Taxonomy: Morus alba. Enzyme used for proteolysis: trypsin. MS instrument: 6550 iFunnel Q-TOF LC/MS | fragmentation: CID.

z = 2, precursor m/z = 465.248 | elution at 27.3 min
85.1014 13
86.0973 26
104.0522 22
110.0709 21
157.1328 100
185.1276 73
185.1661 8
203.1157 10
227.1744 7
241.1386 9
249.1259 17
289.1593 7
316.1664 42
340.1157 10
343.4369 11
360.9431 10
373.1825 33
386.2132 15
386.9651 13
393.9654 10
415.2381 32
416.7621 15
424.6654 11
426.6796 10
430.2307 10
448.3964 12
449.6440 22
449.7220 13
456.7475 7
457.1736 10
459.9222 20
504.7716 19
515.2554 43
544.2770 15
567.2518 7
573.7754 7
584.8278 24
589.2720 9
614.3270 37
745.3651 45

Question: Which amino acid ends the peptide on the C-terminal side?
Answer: R (arginine).

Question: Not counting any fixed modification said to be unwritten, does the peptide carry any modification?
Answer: No reportable modification.

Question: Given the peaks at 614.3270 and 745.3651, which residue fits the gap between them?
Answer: The peaks are 131.0381 apart, matching methionine (M) with residue mass 131.0405.

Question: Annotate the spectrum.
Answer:
immonium L/I: 86.0973
immonium M: 104.0522
a2: 157.1328
b2: 185.1276
y4-H2O²⁺: 249.1259
y2: 289.1593
b3: 316.1664
y6²⁺: 373.1825
y3: 386.2132
b4: 415.2381
y4: 515.2554
b5: 544.2770
y5: 614.3270
y6: 745.3651

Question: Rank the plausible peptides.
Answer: AIMVEPNR 99%

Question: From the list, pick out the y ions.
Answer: y2, y3, y4, y5 and y6.